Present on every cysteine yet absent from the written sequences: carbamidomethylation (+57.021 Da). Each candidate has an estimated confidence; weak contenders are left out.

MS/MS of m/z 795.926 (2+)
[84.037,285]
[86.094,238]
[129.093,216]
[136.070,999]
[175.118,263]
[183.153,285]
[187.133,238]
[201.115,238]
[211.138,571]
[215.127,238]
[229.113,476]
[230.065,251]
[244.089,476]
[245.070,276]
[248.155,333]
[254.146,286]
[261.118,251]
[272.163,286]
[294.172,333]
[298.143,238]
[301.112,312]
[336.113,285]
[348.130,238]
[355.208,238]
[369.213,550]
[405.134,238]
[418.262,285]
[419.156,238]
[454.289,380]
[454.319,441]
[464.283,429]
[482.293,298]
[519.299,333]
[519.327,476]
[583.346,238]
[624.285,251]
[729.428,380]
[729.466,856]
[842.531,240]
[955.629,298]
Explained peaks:
418.262	y4+
842.531	y8+
955.629	y9+ +L
336.113	b3+ +YGD
86.094	imm L/I
Assignment: YGDGGADLLPLTGLTK, probability 90%
Molecular formula: C71H115N17O24 | Monoisotopic mass: 1589.8301 Da | Backbone bonds with an ion: 4 of 15 | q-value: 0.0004 | Protein's organism: Bacillus subtilis

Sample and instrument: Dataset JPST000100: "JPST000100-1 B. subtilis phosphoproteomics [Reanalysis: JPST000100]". The analysed material came from Bacillus subtilis. Enzymatic digestion was performed using trypsin. Recorded on TripleTOF 5600.